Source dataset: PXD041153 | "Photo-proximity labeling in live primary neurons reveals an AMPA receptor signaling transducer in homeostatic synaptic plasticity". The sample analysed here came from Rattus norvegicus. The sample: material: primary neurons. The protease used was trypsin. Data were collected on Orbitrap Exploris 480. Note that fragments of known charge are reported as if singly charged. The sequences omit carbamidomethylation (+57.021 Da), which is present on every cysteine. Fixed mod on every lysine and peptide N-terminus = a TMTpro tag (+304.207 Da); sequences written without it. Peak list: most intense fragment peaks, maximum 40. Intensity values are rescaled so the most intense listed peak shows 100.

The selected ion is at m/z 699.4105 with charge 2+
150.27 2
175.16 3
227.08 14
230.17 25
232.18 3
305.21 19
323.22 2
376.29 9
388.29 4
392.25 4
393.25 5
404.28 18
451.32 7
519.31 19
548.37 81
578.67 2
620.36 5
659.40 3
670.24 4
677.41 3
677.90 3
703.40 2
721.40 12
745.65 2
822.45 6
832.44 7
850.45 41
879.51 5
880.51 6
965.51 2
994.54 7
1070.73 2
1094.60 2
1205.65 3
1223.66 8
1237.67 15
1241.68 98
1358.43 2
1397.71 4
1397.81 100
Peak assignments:
- y1, 451.32
- y2, 548.37
- y3, 677.41
- y5, 879.51
- y6, 994.54
- b1, 404.28
- b2, 519.31
- b3, 620.36
- b4, 721.40
- b5, 850.45
- y3-H2O, 659.40
- b4-H2O, 703.40
- b5-H2O, 832.44
- a1, 376.29
- a5, 822.45
- prec, 1397.81
- whole tag, 305.21
Peptide matches:
1) VDTTEPK (99%)
Mods: only the fixed ones
Formula: C49[13C]14H106N10[15N]4O20
Mass error: +0.4 ppm
Matched intensity: 62%
Bonds covered: 6 of 6
Order not fixed by the main ion series: none